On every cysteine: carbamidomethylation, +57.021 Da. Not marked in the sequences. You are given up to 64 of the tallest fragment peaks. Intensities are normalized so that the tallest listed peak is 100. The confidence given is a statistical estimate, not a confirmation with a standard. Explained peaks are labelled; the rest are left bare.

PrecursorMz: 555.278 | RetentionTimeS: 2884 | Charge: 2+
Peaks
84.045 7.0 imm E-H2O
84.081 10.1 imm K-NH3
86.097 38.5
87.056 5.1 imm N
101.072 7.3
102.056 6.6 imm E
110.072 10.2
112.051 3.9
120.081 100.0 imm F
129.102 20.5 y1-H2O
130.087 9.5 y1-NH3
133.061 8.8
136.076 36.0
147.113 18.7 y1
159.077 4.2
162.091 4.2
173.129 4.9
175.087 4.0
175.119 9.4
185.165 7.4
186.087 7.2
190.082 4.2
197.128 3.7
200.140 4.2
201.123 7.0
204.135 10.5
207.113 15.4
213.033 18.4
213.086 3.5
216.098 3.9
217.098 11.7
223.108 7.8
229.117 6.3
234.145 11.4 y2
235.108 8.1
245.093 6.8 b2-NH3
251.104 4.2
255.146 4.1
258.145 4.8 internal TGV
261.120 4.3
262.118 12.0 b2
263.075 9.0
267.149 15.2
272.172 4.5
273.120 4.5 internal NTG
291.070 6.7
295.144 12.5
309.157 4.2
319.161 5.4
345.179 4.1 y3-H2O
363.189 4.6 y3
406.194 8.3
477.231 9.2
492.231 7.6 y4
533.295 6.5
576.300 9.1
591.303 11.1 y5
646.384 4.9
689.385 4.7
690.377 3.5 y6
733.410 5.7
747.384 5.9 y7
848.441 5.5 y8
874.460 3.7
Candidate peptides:
* FNTGVVEESK, probability 99%
Theoretical neutral mass: 1108.5401 Da
Share of listed intensity explained: 41%
Backbone bonds with an ion: 8 of 9
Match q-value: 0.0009
Order taken from the database: F1-N2

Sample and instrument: Species in the dataset: Caenorhabditis elegans and Homo sapiens. The proteins were cleaved with trypsin. The mass spectrometer used was Q Exactive HF, with HCD as the fragmentation method.